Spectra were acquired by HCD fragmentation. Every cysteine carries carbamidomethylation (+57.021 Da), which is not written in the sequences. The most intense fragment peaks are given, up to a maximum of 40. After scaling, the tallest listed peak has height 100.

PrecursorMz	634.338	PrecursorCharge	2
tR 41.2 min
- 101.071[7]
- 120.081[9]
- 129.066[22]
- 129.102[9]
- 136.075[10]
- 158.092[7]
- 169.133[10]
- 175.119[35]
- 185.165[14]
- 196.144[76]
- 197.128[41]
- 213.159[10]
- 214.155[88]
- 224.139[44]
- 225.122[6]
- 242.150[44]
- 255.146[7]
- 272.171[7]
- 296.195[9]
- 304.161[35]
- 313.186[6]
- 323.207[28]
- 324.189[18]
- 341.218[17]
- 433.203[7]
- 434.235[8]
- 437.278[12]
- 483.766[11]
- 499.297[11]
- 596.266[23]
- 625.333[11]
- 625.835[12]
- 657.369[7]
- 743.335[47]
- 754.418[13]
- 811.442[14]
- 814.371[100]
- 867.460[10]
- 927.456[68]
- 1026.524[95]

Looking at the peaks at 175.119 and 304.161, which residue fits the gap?
The spacing comes out at 129.042. That corresponds to glutamate (E), residue mass 129.043.

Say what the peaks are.
101.071: a1
120.081: F immonium
136.075: Y immonium
158.092: y1-NH3
175.119: y1
185.165: IV-CO internal
213.159: IV internal
214.155: a2
224.139: b2-H2O
225.122: b2-NH3
242.150: b2
304.161: y2
323.207: b3-H2O
324.189: b3-NH3
341.218: b3
433.203: y3
437.278: b4-NH3
596.266: y4
625.333: precursor-H2O 2+
625.835: precursor-H2O 2+ 13C
743.335: y5
814.371: y6
927.456: y7
1026.524: y8

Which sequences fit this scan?
QIVIAFYEER, 99%

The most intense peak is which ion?
Identity of m/z 814.371: y6 - the last 6 residues (AFYEER), charge 1+.

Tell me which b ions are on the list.
b2 and b3.

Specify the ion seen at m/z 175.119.
The peak at m/z 175.119 is the ion y1, which here means the last residue (R), charge 1+.

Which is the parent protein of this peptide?
Chromobox protein homolog 3 (CBX3, Q13185), residues 162 to 171; it is shared, with other genes numbering 1.